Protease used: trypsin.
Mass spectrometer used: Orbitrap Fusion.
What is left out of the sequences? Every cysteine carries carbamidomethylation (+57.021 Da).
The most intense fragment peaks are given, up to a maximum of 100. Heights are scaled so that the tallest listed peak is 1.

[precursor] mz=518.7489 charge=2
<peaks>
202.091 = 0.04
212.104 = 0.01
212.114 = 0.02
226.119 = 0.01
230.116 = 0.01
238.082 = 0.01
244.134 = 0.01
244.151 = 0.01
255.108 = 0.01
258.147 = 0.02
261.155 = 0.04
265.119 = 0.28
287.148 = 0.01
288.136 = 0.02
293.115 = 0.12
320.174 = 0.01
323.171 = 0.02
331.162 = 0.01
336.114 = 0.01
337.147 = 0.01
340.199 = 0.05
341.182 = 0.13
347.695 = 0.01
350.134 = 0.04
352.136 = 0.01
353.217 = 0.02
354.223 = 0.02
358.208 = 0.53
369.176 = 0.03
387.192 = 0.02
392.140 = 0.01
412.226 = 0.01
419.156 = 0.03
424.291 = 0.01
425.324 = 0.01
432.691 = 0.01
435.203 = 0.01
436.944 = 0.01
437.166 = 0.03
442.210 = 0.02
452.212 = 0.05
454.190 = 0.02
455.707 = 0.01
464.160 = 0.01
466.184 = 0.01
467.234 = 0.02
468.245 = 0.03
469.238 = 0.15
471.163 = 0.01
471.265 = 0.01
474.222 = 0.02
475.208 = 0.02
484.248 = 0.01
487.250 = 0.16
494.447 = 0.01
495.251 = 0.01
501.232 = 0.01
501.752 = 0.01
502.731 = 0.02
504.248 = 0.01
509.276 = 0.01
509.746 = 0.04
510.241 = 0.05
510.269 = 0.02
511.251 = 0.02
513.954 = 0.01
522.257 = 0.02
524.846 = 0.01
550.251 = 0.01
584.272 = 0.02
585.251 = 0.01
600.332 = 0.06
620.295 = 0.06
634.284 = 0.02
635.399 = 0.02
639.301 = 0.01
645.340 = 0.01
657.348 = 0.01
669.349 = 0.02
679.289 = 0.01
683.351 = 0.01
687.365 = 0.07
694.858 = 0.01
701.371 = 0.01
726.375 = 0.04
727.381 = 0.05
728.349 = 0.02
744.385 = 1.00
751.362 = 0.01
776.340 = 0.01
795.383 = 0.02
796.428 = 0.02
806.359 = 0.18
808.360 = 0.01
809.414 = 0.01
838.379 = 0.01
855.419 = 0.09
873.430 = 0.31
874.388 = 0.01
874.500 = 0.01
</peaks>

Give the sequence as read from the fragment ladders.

The neutral mass of the precursor (m/z 518.7489, 2+) is 1035.483 Da.

y series from the C-terminal end, starting value H2O + H+ (19.018):
y2 261.155: +242.137 = a gap, perhaps E + L/I, or K + N
y3 358.208: +97.053 = P
y4 487.250: +129.042 = E
y5 600.332: +113.082 = L/I
y6 687.365: +87.033 = S
y7 744.385: +57.020 = G
y8 873.430: +129.045 = E
Difference between MH+ and the last y ion: 163.06 = Y

b series, reading in from the N-terminus, initial value a proton (1.007):
b2 293.115: +292.108 = a gap, perhaps E + Y
b3 350.134: +57.019 = G
b4 437.166: +87.032 = S
b5 550.251: +113.085 = L/I
b6 679.289: +129.038 = E
b7 776.340: +97.051 = P
Whole peptide (MH+, less water) minus the last b ion: 242.14 = a gap, perhaps E + L/I, or K + N

From these steps alone: YEGSLEP<242.137>. Read L as L or I.

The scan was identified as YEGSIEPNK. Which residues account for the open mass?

NK accounts for the 242.137 gap (calc. 242.138).
Total: 1035.487 Da calculated, 1035.483 Da from the precursor.

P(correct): 99%
Fragment annotation: y2 (261.155) | y3 (358.208) | y4 (487.250) | y5 (600.332) | y6 (687.365) | y7 (744.385) | y8 (873.430) | b2 (293.115) | b3 (350.134) | b4 (437.166) | b5 (550.251) | b6 (679.289) | b7 (776.340) | y3-H2O (340.199) | y3-NH3 (341.182) | y4-H2O (469.238) | y6-H2O (669.349) | y7-H2O (726.375) | y8-H2O (855.419) | b4-H2O (419.156) | a2 (265.119) | a5 (522.257) | precursor-H2O++ (509.746) | precursor-NH3++ (510.241) | int PN (212.104) | int GSI (258.147)